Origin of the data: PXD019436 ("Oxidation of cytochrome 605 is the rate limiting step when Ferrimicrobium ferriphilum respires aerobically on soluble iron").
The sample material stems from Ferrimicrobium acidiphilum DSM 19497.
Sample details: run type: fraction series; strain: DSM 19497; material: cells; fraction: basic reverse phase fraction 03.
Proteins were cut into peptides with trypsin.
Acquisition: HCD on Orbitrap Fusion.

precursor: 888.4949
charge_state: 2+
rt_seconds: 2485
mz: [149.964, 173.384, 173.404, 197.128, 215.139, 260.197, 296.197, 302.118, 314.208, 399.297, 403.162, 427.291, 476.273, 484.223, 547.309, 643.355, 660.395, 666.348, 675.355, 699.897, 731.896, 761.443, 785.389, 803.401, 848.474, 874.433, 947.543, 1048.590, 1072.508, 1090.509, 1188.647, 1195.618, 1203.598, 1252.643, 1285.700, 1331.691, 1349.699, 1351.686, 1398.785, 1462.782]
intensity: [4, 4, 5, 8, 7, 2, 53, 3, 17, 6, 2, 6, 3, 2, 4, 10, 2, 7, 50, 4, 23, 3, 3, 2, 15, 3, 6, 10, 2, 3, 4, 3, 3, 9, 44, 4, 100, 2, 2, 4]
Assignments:
y13+ 1349.699
b3-H2O+ 296.197
y13++ 675.355
y13-CH4SO+ 1285.700
y14++ 731.896
b3+ 314.208
y8+ 848.474
y13-CH4SO++ 643.355
y10+ 1048.590
y12+ 1252.643
b2-H2O+ 197.128
y13-H2O++ 666.348
b2+ 215.139
y9+ 947.543
b4+ 427.291
a4+ 399.297
y14+ 1462.782
y5+ 547.309
y12-CH4SO+ 1188.647
y14-CH4SO++ 699.897
y13-H2O+ 1331.691
y7+ 761.443
y4+ 476.273
PGM[Oxidation] internal 302.118
y11+ 1195.618
y2+ 260.197
y6+ 660.395
y14-CH4SO+ 1398.785
PGM[Oxidation]T internal 403.162
Assignment: LTVLPGM[Oxidation]TVSTIASELK [very high]
Mods: oxidation on M7
Molecular formula: C78H138N18O26S
Calculated monoisotopic mass: 1774.9750 Da
Share of listed intensity explained: 92%
Species: Ferrimicrobium acidiphilum
Measured neutral mass: 1774.975 Da
Residues whose order the peaks leave open: L1-T2, S14-E15, L16-K17